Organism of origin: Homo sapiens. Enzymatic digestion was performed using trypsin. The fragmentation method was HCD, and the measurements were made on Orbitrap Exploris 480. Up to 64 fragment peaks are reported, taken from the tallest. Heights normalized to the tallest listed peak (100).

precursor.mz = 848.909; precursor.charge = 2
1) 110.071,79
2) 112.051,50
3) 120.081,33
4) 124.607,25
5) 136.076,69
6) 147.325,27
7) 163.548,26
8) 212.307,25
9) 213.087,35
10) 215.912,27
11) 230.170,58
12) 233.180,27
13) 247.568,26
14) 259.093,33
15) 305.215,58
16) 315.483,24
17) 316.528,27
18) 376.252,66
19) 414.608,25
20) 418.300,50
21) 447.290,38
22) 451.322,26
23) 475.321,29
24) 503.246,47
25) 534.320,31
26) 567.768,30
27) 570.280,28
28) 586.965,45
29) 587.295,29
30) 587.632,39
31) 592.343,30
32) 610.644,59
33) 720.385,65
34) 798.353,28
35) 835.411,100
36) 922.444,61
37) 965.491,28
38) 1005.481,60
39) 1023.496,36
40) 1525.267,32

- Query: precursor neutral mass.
  Using (m/z − 1.00728) × 2, the mass is 1695.803 Da.

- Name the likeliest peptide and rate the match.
  [TMTpro]-AASGEDSTEEALAAA (99%)

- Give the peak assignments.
  b1+ at 376.252, b2+ at 447.290, b3+ at 534.320, b5+ at 720.385, b6+ at 835.411, b7+ at 922.444, b8+ at 1023.496, b8-H2O+ at 1005.481, tag ion at 305.215

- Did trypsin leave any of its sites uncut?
  None present.

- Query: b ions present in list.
  b1, b2, b3, b5, b6, b7 and b8.

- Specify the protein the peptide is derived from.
  WASH complex subunit 2A (WASHC2A, Q641Q2), residues 1085 to 1099; it is shared, with other genes numbering 1.